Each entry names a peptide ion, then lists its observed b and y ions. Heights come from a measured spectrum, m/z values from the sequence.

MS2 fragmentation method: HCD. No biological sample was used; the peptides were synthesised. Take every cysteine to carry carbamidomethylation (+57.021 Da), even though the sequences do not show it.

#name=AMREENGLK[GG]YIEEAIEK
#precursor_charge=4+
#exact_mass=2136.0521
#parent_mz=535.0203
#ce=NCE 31
peak_mz  Height  annotation
147.113  27  y1
195.123  2  y3 2+
203.085  3  b2
230.642  4  y4 2+
276.155  51  y2
309.139  2  b5 2+
359.186  6  b3
359.685  1  y6 2+
366.161  5  b6 2+
381.857  1  b9 3+
389.239  34  y3
394.671  8  b7 2+
416.227  2  y7 2+
436.212  1  b10 3+
451.213  5  b8 2+
460.277  62  y4
488.229  6  b4
572.282  25  b9 2+
589.319  83  y5
617.271  22  b5
618.827  33  y9 2+
645.665  3  y15 3+
653.814  29  b10 2+
675.369  8  y10 2+
703.880  5  y11 2+
710.356  16  b11 2+
718.362  100  y6
731.314  16  b6
774.877  6  b12 2+
788.336  42  b7
831.446  20  y7
839.399  4  b13 2+
901.420  54  b8
994.509  16  y8
1143.557  4  b9
//

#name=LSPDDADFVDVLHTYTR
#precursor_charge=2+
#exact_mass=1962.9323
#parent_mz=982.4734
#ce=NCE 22
peak_mz  Height  annotation
175.119  8  y1
439.230  4  y3
540.278  9  y4
677.337  14  y5
714.294  7  b7
718.862  6  y12 2+
776.376  8  y13 2+
790.421  11  y6
882.415  100  y15 2+
889.489  8  y7
925.931  8  y16 2+
960.431  16  b9
1004.516  19  y8
1075.458  4  b10
1103.584  9  y9
1174.526  3  b11
1250.653  12  y10
1287.610  4  b12
1365.680  7  y11
1424.669  4  b13
1436.717  4  y12
1763.823  4  y15
//

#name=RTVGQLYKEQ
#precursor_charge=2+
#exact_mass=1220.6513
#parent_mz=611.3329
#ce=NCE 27
peak_mz  Height  annotation
147.076  19  y1
258.156  2  b2
276.119  12  y2
328.198  3  b6 2+
357.224  3  b3
404.214  23  y3
409.730  2  b7 2+
414.246  2  b4
473.777  3  b8 2+
538.298  100  b9 2+
542.305  11  b5
567.277  9  y4
655.389  33  b6
680.361  3  y5
818.452  64  b7
865.441  2  y7
946.547  46  b8
1075.589  15  b9
//

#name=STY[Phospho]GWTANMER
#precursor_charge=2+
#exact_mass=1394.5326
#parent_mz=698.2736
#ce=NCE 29
peak_mz  Height  annotation
175.119  13  y1
189.087  18  b2
304.162  9  y2
432.117  14  b3
435.202  9  y3
489.138  26  b4
549.245  23  y4
604.234  2  y9 2+
620.282  45  y5
654.758  7  y10 2+
675.217  10  b5
721.330  100  y6
907.409  35  y7
964.431  77  y8
1207.460  58  y9
//

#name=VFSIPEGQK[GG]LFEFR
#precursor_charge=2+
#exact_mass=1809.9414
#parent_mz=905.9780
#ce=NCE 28
peak_mz  Height  annotation
175.119  6  y1
247.144  18  b2
322.187  7  y2
334.176  33  b3
447.260  3  b4
451.230  5  y3
598.298  6  y4
682.852  86  y10 2+
711.382  3  y5
739.394  9  y11 2+
856.444  3  y13 2+
953.520  6  y6
1081.579  4  y7
1138.600  11  y8
1267.643  3  y9
1364.696  100  y10
1564.812  4  y12
//

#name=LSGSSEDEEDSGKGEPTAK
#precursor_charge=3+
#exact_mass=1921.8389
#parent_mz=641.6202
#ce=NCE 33
peak_mz  Height  annotation
147.113  24  y1
201.123  51  b2
218.150  15  y2
416.250  83  y4
437.735  5  y9 2+
495.249  5  y10 2+
559.770  6  y11 2+
602.314  45  y6
624.291  18  y12 2+
681.805  47  y13 2+
730.409  5  y7
746.326  23  y14 2+
787.431  14  y8
789.842  54  y15 2+
833.358  19  y16 2+
853.355  19  b17 2+
861.869  90  y17 2+
874.463  31  y9
905.385  100  y18 2+
989.490  32  y10
1118.532  21  y11
1247.575  15  y12
1362.602  8  y13
//

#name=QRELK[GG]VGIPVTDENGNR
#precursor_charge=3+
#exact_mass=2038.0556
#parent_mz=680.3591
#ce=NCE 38
peak_mz  Height  annotation
175.119  9  y1
285.167  4  b2
346.183  4  y3
385.219  2  b5 2+
414.210  7  b3
434.754  2  b6 2+
460.226  18  y4
463.264  2  b7 2+
501.236  6  y9 2+
519.806  1  b8 2+
527.294  19  b4
589.269  38  y5
704.296  16  y6
769.432  16  b5
805.344  74  y7
868.500  7  b6
904.412  24  y8
925.521  28  b7
1001.465  100  y9
1038.605  11  b8
1114.549  2  y10
1171.570  5  y11
//

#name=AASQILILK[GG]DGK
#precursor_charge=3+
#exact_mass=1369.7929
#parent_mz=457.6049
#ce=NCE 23
peak_mz  Height  annotation
143.081  33  b2
147.113  19  y1
204.134  18  y2
319.161  21  y3
337.695  21  y5 2+
358.172  13  b4
394.237  15  y6 2+
450.779  9  y7 2+
471.256  52  b5
507.321  13  y8 2+
561.299  67  y4
584.340  42  b6
614.867  69  y10 2+
650.385  18  y11 2+
674.383  100  y5
697.424  20  b7
787.467  61  y6
900.551  29  y7
1013.635  17  y8
//

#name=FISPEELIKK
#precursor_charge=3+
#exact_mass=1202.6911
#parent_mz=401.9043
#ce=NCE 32
peak_mz  Height  annotation
147.113  34  y1
251.192  2  y4 2+
261.160  15  b2
275.208  42  y2
348.192  5  b3
380.234  2  y6 2+
388.292  18  y3
428.761  100  y7 2+
445.245  1  b4
472.277  24  y8 2+
501.376  20  y4
574.287  2  b5
630.419  32  y5
759.461  47  y6
856.514  20  y7
943.546  4  y8
//

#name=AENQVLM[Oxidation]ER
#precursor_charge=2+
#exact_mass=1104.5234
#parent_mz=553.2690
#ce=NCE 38
peak_mz  Height  annotation
175.119  25  y1
201.087  44  b2
282.644  3  y4 2+
304.162  20  y2
315.130  14  b3
443.188  10  b4
451.197  34  y3
564.281  100  y4
663.349  49  y5
791.408  15  y6
905.451  21  y7
//

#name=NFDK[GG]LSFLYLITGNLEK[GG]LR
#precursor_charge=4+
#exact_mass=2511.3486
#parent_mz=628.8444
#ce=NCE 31
peak_mz  Height  annotation
175.119  20  y1
262.119  13  b2
288.203  13  y2
386.737  10  y5 2+
472.270  19  y7 2+
522.793  63  y8 2+
530.341  34  y3
540.280  8  b8 2+
579.336  76  y9 2+
635.878  43  y10 2+
659.383  71  y4
717.409  51  y11 2+
732.367  13  b5
772.468  27  y5
773.951  11  y12 2+
819.400  16  b6
886.510  20  y6
943.532  71  y7
966.468  36  b7
1044.580  100  y8
1079.552  28  b8
1157.664  24  y9
1242.615  14  b9
//